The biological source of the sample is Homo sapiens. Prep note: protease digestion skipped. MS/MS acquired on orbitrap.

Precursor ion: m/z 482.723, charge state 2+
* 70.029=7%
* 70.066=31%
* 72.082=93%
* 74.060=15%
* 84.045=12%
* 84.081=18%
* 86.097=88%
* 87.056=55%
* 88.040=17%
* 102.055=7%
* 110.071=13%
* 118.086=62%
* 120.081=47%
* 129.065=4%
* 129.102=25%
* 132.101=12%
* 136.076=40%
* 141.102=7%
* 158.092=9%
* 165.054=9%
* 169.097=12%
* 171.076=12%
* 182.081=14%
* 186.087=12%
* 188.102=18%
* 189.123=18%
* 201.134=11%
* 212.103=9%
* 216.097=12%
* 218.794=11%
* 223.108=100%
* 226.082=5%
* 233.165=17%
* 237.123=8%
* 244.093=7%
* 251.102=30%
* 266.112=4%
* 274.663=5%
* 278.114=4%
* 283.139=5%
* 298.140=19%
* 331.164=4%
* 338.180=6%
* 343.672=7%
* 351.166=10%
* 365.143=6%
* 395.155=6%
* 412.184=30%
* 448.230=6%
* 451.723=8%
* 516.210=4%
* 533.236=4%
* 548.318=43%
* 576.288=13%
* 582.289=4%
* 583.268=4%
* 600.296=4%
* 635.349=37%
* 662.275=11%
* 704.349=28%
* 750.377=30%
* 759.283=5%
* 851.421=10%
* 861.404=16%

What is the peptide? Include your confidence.
SYNPAENAV (very high, 99%)

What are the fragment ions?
{"118.086": "y1+", "189.123": "y2+", "600.296": "y6+", "251.102": "b2+", "365.143": "b3+", "533.236": "b5+", "662.275": "b6+", "582.289": "y6-H2O+", "583.268": "y6-NH3+", "516.210": "b5-NH3+", "759.283": "b7-NH3+", "223.108": "a2+", "283.139": "int. NPA", "298.140": "int. PAE", "412.184": "int. NPAE", "70.066": "P immonium", "72.082": "V immonium", "84.045": "E-H2O immonium", "87.056": "N immonium", "102.055": "E immonium", "136.076": "Y immonium"}